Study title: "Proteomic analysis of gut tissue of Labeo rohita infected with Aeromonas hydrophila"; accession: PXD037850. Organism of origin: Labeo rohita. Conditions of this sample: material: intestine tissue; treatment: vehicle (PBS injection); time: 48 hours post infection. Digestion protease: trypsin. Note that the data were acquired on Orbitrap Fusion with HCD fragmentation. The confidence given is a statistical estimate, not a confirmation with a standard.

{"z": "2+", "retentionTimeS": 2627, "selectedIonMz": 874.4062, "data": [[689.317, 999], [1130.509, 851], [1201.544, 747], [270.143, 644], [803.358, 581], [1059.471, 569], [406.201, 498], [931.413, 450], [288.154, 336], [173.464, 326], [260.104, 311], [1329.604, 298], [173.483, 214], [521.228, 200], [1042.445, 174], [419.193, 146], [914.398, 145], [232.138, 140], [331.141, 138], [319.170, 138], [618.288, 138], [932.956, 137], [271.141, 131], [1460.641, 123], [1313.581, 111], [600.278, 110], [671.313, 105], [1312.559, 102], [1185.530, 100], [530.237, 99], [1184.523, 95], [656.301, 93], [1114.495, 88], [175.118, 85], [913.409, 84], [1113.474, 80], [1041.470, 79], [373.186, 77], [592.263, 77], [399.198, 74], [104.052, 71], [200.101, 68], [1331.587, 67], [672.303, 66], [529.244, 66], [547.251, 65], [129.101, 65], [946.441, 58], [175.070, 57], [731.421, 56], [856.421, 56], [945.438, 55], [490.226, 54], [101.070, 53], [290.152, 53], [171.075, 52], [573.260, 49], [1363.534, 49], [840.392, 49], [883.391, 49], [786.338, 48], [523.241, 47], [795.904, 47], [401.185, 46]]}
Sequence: SSIMQAAQQNPADSSGR [confident, 99%]
Theoretical neutral mass: 1746.7955 Da | Precursor error: +1.3 ppm | Intensity explained: 83% | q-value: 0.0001 | Measured neutral mass: 1746.798 Da
Peak annotations:
689.32 b7
1130.51 y11
1201.54 y12
270.14 b3-H2O
803.36 y8
1059.47 b10
406.20 y4
931.41 y9
288.15 b3
260.10 MQ internal
1329.60 y13
521.23 y5
1042.45 b10-NH3
419.19 b4
232.14 y2
331.14 MQA internal
319.17 y3
618.29 b6
1460.64 y14
600.28 b6-H2O
671.31 b7-H2O
1185.53 y12-NH3 M+1
530.24 y10++
1184.52 y12-NH3
656.30 y13-H2O++
175.12 y1
913.41 y9-H2O
1113.47 y11-NH3
1041.47 b10-H2O
373.19 IMQ internal
592.26 y6
399.20 QAAQ internal
104.05 immonium M
200.10 QA internal
672.30 b7-NH3
529.24 b5-H2O
547.25 b5
946.44 b9 M+1
175.07 b2
945.44 b9
101.07 immonium Q
786.34 y8-NH3
401.19 b4-H2O